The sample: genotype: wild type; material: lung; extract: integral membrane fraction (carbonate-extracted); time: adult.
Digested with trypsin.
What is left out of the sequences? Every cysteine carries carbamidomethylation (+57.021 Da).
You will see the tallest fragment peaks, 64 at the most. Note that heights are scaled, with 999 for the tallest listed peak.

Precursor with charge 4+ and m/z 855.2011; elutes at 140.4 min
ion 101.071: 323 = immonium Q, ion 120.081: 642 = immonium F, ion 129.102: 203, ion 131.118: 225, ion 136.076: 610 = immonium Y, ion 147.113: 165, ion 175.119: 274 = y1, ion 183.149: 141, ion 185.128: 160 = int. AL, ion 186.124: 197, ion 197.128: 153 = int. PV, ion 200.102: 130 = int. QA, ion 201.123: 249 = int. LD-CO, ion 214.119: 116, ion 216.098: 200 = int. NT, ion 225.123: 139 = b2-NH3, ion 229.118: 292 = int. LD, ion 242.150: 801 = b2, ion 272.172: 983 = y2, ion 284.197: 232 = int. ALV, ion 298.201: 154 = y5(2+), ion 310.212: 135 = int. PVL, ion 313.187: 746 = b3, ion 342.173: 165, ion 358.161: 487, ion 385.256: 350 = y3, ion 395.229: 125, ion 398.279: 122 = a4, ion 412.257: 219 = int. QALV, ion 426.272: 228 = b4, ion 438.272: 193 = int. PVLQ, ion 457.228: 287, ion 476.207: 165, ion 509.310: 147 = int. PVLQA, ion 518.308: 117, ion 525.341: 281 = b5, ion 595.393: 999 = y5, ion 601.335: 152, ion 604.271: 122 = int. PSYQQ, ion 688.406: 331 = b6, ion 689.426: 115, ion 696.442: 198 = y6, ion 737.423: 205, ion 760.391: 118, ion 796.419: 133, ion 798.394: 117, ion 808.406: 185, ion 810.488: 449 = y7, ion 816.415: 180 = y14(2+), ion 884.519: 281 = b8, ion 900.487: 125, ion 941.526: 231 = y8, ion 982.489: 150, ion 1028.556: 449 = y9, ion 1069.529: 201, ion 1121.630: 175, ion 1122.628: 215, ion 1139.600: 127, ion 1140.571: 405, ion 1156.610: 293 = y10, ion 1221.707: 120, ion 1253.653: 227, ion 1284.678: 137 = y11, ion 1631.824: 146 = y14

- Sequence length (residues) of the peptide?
  30 residues in total.

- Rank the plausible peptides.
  {"LQALVYPVLQALDFNTPSYQQSMNTPILPR": "99%"}

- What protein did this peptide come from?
  Neutral cholesterol ester hydrolase 1 (Nceh1, Q8BLF1), residues 216 to 245.

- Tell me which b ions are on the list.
  b2, b3, b4, b5, b6 and b8.

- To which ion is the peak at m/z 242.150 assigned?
  The ion observed at m/z 242.150 is b2. It represents the first 2 residues (LQ), charge 1+.